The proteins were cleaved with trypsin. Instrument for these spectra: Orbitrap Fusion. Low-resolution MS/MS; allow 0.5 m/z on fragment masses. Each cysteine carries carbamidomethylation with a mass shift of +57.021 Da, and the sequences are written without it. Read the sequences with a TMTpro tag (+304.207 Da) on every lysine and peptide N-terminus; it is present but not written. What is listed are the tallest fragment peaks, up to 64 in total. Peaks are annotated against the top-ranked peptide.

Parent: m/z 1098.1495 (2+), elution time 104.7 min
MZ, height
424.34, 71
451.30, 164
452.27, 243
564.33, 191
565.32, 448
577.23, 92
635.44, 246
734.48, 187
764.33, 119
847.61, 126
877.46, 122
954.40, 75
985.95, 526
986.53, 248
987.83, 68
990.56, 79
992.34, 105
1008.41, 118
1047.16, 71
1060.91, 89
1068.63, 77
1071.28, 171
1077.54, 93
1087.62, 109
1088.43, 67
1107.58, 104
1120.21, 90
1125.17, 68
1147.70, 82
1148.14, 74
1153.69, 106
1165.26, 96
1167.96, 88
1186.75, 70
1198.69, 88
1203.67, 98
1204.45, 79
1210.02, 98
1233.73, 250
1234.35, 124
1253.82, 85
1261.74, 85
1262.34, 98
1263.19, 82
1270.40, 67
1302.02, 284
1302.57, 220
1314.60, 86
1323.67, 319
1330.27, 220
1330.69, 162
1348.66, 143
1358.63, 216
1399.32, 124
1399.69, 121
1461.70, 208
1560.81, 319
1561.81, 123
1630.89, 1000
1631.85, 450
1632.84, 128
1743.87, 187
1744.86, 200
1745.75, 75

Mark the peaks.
[(424.34, "a(1)"), (451.30, "y(1)"), (452.27, "b(1)"), (564.33, "y(2)"), (565.32, "b(2)"), (635.44, "y(3)"), (734.48, "y(4)"), (847.61, "y(5)"), (877.46, "b(5)"), (1107.58, "b(7)"), (1186.75, "y(8)-NH3"), (1203.67, "y(8)"), (1330.69, "b(9)-H2O"), (1348.66, "b(9)"), (1461.70, "b(10)"), (1560.81, "b(11)"), (1561.81, "b(11) isotope"), (1630.89, "y(12)"), (1743.87, "y(13)")]

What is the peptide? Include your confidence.
FIPNTDDQIIVALK (prob. 99%)

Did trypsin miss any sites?
No.

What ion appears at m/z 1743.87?
Ion: y(13). m/z: 1743.87. Corresponds to the last 13 residues (IPNTDDQIIVALK), charge 1+.

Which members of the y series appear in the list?
y1, y2, y3, y4, y5, y8, y12 and y13.